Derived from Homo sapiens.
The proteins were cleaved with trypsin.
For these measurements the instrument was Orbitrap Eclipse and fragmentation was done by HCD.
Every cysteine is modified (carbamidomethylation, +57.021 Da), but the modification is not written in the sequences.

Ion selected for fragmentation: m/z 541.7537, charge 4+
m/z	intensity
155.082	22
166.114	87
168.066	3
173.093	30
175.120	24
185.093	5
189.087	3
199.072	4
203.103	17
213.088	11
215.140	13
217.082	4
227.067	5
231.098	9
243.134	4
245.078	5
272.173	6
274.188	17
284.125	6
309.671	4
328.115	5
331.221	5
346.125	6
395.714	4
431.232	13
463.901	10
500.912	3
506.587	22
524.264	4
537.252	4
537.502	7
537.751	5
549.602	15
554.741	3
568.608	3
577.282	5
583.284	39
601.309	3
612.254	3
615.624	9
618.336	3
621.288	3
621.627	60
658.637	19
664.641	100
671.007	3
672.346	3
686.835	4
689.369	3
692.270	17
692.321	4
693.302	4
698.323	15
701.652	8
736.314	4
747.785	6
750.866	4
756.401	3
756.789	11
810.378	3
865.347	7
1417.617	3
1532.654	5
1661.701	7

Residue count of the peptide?
It contains 20 residues.

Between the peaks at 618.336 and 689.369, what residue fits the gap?
Subtraction gives 71.033, which matches the residue mass of alanine (A) (71.037).

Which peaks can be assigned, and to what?
155.082 -> b2-H2O | 166.114 -> y2 2+ | 173.093 -> b2 | 175.120 -> y1 | 189.087 -> int(DT-CO) | 199.072 -> int(DT-H2O) | 203.103 -> int(TE-CO) | 213.088 -> int(TE-H2O) | 217.082 -> int(DT) | 227.067 -> int(ED-H2O) | 231.098 -> int(TE) | 245.078 -> int(ED) | 284.125 -> b3-H2O | 309.671 -> y5 2+ | 328.115 -> int(TED-H2O) | 331.221 -> y2 | 346.125 -> int(TED) | 395.714 -> y7 2+ | 431.232 -> y8 2+ | 463.901 -> y13 3+ | 506.587 -> y14 3+ | 524.264 -> y10 2+ | 537.252 -> precursor-H2O 4+ | 537.502 -> precursor-NH3 4+ | 537.751 -> precursor-NH3 4+ isotope | 549.602 -> y15 3+ | 583.284 -> y16 3+ | 601.309 -> y5-NH3 | 618.336 -> y5 | 621.627 -> y17 3+ | 664.641 -> y18 3+ | 672.346 -> y6-NH3 | 686.835 -> y13-NH3 2+ | 689.369 -> y6 | 698.323 -> y19 3+ | 750.866 -> y14-NH3 2+

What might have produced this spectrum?
ATEDTEQGREGEATATADRR
Confidence: firm, 99%